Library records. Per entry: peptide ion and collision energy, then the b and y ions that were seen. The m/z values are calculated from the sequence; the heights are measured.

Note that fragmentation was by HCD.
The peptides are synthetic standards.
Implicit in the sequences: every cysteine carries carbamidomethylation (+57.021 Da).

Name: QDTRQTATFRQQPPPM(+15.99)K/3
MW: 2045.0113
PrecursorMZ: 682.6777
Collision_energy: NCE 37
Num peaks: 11
147.113 15 y1
244.093 6 b2
391.201 5 y3
488.254 23 y4
585.307 5 y5
603.305 6 b10^2
658.843 5 y11^2
667.334 15 b11^2
709.366 5 y12^2
731.363 100 b12^2
779.890 8 b13^2

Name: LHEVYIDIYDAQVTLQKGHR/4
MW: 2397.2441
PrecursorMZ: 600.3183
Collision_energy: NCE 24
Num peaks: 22
175.119 4 y1
251.150 3 b2
312.178 3 y2
380.193 3 b3
435.721 14 b7^2
469.780 8 y8^2
472.585 13 y12^3
479.261 6 b4
492.263 4 b8^2
533.809 6 y9^2
569.328 33 y10^2
626.841 80 y11^2
642.325 23 b5
708.373 100 y12^2
730.856 7 b12^2
755.409 11 b6
762.394 10 y19^3
764.915 13 y13^2
822.429 28 y14^2
839.485 4 y7
870.436 48 b7
983.520 19 b8

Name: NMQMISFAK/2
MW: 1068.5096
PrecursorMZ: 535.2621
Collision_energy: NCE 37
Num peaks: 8
147.113 100 y1
218.150 33 y2
246.091 9 b2
365.218 28 y3
452.250 60 y4
565.334 16 y5
696.375 35 y6
824.433 14 y7

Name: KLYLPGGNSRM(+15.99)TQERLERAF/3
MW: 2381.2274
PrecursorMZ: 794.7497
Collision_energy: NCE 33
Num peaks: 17
166.086 25 y1
242.186 46 b2
393.224 44 y3
396.230 34 y6^2
405.250 56 b3
518.334 87 b4
524.780 36 y8^2
575.304 11 y9^2
635.351 15 y5
770.388 10 y12^2
791.452 12 y6
827.410 31 y13^2
855.921 14 y14^2
884.431 32 y15^2
932.958 100 y16^2
989.500 23 y17^2
1071.031 32 y18^2

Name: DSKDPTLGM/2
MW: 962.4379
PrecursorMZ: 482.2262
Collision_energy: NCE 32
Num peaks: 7
150.058 100 y1
207.080 81 y2
446.188 36 b4
644.289 21 b6
757.373 23 b7
761.386 12 y7
814.394 12 b8

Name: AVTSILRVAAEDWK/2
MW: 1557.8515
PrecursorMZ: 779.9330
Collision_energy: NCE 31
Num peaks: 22
147.113 41 y1
171.113 9 b2
272.160 5 b3
333.192 100 y2
448.219 17 y3
577.262 6 y4
644.356 7 y11^2
648.299 9 y5
694.880 20 y12^2
719.336 6 y6
741.462 5 b7
818.404 4 y7
840.530 5 b8
911.567 10 b9
974.505 6 y8
982.604 7 b10
1087.589 7 y9
1111.647 12 b11
1226.674 97 b12
1287.706 5 y11
1388.753 8 y12
1412.753 17 b13

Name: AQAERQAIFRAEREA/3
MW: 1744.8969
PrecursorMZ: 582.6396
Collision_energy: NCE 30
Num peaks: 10
200.103 100 b2
271.140 17 b3
375.199 24 y3
575.278 55 y5
586.320 74 b10^2
595.817 42 y10^2
673.868 20 y11^2
686.360 46 b12^2
755.379 28 b7
868.464 27 b8

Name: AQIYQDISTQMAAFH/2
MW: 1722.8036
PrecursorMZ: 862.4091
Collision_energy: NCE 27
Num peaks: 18
156.077 100 y1
200.103 48 b2
303.145 5 y2
313.187 25 b3
374.182 9 y3
445.219 5 y4
476.250 7 b4
576.260 4 y5
704.318 4 y6
706.319 7 y12^2
719.336 4 b6
805.366 5 y7
892.398 28 y8
1005.482 11 y9
1120.509 16 y10
1248.568 12 y11
1411.631 22 y12
1524.715 8 y13

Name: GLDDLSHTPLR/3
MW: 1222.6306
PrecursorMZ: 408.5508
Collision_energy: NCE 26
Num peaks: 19
171.113 16 b2
175.119 7 y1
193.132 1 y3^2
243.655 1 y4^2
286.140 2 b3
288.203 1 y2
312.185 14 y5^2
355.701 15 y6^2
369.674 1 b7^2
385.256 21 y3
401.167 1 b4
412.243 15 y7^2
469.756 17 y8^2
486.303 22 y4
527.270 100 y9^2
583.812 1 y10^2
623.362 16 y5
710.394 20 y6
823.478 2 y7